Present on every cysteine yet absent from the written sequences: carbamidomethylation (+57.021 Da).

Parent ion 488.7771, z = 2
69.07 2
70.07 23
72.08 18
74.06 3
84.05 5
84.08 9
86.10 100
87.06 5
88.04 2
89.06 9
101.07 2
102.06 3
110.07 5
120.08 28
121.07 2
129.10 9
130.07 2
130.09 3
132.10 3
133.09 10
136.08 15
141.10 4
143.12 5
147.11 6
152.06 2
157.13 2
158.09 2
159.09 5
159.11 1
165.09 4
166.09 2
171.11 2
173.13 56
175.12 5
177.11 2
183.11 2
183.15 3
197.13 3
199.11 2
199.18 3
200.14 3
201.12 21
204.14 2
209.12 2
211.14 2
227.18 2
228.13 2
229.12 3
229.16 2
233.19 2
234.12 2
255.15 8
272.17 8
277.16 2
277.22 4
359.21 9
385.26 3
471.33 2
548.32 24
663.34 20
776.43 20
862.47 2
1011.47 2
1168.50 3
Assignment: SLLDYLPR - firm
Calculated mass: 975.5389 Da | Mass error: +0.7 ppm | Intensity explained: 63% | Bond coverage: 6 of 7 | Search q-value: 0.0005 | Source protein: SEC24 homolog C, COPII coat complex component (Sec24c, G3X972) | Protein positions: 531-538 | Taxon: Mus musculus | Precursor neutral mass: 975.540 Da | Residues the ladder does not order: S1-L2
Assignments: imm. P = 70.07, imm. L/I = 86.10, imm. D = 88.04, imm. Y = 136.08, y1-NH3+ = 158.09, a2+ = 173.13, y1+ = 175.12, b2-H2O+ = 183.11, internal LP-CO = 183.15, internal LL-CO = 199.18, b2+ = 201.12, internal LP = 211.14, internal LL = 227.18, internal LD = 229.12, y2-NH3+ = 255.15, y2+ = 272.17, internal YL = 277.16, y3+ = 385.26, y4+ = 548.32, y5+ = 663.34, y6+ = 776.43

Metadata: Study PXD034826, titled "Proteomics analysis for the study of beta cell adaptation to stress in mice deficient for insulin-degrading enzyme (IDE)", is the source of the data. The sample was prepared from Mus musculus. Sample conditions: strain: NOD; material: pancreatic islets. Proteins were proteolysed with trypsin. The mass spectrometer was timsTOF. These are deconvoluted peaks, so an ion of higher charge, the precursor included, can appear at its 1+ m/z.